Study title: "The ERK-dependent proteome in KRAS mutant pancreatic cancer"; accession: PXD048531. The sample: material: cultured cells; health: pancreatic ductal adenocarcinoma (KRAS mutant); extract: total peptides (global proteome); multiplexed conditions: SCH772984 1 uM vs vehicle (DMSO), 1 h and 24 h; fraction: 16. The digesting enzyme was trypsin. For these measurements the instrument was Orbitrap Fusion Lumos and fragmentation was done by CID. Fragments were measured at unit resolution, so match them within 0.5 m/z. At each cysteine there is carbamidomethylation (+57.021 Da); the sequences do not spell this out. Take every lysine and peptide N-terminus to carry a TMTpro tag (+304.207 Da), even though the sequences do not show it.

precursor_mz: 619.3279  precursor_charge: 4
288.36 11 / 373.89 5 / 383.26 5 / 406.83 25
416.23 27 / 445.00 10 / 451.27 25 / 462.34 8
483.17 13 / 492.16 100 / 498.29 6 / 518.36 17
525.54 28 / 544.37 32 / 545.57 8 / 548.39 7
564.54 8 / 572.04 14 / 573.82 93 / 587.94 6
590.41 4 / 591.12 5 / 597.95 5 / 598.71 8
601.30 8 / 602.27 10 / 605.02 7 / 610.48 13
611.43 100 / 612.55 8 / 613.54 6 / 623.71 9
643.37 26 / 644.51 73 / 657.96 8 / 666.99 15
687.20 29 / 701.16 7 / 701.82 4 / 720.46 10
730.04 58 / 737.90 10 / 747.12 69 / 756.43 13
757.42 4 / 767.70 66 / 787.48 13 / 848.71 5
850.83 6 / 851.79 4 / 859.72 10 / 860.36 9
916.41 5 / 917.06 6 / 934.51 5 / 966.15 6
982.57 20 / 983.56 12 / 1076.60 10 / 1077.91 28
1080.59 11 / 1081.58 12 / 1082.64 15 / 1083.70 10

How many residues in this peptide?
19 amino acid residues.

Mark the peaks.
* 611.43 = b14(3+)
* 573.82 = b8(2+) or b13(3+)
* 644.51 = b15(3+)
* 747.12 = b11(2+)
* 767.70 = b18(3+)
* 730.04 = b17(3+)
* 544.37 = y4
* 687.20 = b16(3+)
* 525.54 = b7(2+)
* 416.23 = y3
* 643.37 = y5
* 982.57 = y8
* 666.99 = b10(2+)
* 572.04 = y9(2+)
* 756.43 = y6
* 983.56 = y8 M+1
* 737.90 = b11-H2O(2+)
* 445.00 = b10(3+)
* 623.71 = b9(2+)
* 860.36 = b13(2+)
* 657.96 = b10-H2O(2+)
* 545.57 = y4 M+1
* 966.15 = b15(2+)
* 916.41 = b14(2+)
* 757.42 = y6 M+1

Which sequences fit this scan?
VAHHGENPVSCPELVQQLR
Confidence: 0.99
Runners-up: nothing close

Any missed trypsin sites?
Count: 0.

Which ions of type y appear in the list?
y3, y4, y5, y6, y8 and y9.

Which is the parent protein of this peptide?
Mediator of RNA polymerase II transcription subunit 1 (MED1, Q15648), residues 125 to 143.

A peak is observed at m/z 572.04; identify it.
m/z 572.04 represents y9(2+), namely the last 9 residues (CPELVQQLR), charge 2+.